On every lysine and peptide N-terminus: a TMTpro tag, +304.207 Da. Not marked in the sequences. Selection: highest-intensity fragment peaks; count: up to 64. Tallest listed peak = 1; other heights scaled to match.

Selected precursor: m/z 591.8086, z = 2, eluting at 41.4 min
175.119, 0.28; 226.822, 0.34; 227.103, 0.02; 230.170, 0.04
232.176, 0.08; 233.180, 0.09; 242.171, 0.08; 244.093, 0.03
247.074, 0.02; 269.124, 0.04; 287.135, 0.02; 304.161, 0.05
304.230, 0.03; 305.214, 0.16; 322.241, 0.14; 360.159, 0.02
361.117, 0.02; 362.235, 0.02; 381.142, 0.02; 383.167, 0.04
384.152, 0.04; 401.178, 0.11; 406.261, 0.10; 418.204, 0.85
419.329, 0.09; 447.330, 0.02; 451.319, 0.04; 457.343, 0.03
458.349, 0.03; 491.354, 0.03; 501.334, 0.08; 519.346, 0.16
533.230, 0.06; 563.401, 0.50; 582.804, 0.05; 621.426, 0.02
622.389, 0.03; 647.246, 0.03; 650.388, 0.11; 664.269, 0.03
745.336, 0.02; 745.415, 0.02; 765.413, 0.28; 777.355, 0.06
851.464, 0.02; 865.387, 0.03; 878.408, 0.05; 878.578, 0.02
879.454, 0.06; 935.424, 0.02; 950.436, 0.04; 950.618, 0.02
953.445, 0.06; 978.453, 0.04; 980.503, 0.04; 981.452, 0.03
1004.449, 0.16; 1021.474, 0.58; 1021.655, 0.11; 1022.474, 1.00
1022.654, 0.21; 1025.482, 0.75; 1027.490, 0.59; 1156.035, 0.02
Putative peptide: TLMDNER, probability 0.99
Monoisotopic mass: 1181.6035 Da
Backbone bonds with an ion: 6 of 6
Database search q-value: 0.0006
Protein match: HD-hydrolase domain containing protein (Bd3117, Q6MIN6)
Position in protein: 288-294
Neutral mass: 1181.603 Da
Order taken from the database: none
What each peak is: y1 at 175.119 | y2 at 304.161 | y3 at 418.204 | y4 at 533.230 | y5 at 664.269 | y6 at 777.355 | b1 at 406.261 | b2 at 519.346 | b3 at 650.388 | b4 at 765.413 | b5 at 879.454 | y2-NH3 at 287.135 | y3-NH3 at 401.178 | y5-NH3 at 647.246 | b2-H2O at 501.334 | a2 at 491.354 | a3 at 622.389 | a5 at 851.464 | precursor-H2O^2 at 582.804 | internal LMD at 360.159 | internal MDN at 361.117 | intact tag at 305.214

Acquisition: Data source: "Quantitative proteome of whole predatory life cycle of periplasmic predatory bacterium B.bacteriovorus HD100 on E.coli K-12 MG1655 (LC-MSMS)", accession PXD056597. Sample origin: Bdellovibrio bacteriovorus HD100. Recorded for this sample: strain: HD100 and K-12 MG1655; material: cell pellet; genotype: wild type; medium: Ca/HEPES buffer. The digesting enzyme was trypsin. Data were collected on Orbitrap Fusion Lumos.